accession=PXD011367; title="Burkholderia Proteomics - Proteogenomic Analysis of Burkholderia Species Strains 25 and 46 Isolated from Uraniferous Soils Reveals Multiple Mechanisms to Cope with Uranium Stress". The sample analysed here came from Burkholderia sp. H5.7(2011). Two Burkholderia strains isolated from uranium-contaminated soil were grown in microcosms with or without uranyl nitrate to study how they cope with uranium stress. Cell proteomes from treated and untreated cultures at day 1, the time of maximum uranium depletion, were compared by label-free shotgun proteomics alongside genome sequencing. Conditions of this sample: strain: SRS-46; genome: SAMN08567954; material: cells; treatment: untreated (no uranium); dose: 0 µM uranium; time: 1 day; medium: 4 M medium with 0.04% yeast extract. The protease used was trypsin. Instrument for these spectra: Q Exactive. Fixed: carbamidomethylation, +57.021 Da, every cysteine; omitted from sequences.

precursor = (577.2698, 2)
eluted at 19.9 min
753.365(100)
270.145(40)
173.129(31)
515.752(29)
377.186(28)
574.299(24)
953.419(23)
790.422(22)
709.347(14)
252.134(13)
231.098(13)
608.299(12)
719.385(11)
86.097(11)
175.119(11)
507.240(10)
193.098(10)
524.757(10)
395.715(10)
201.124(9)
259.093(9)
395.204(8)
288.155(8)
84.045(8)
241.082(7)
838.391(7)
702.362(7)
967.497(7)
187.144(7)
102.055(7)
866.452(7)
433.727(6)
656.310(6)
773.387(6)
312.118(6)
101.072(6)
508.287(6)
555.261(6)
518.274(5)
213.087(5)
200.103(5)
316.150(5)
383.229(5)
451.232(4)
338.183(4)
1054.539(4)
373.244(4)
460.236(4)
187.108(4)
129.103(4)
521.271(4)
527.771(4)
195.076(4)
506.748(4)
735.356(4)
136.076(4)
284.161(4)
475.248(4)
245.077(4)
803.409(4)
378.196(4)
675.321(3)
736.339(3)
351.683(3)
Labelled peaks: 84.045 is imm(E-H2O), 86.097 is imm(L/I), 102.055 is imm(E), 173.129 is a2+, 175.119 is y1+, 201.124 is b2+, 252.134 is y5-H2O++, 288.155 is a3+, 316.150 is b3+, 521.271 is y5+, 608.299 is y6+, 709.347 is y7+, 838.391 is y8+, 953.419 is y9+
Top hit: SLDETSTSASR
ID confidence: 99%
Chemical formula: C44H76N14O22
Precursor mass error: -0.7 ppm
Explained intensity: 25%
Backbone bonds with an ion: 6 of 10
Residues whose order the peaks leave open: S1-L2, T7-S10
Further peaks fit a co-eluting peptide: VSTLPTGHGER/2 at m/z 577.30, with 187.108 is b2+, 555.261 is y5+, 656.310 is y6+, 753.365 is y7+, 866.452 is y8+, 967.497 is y9+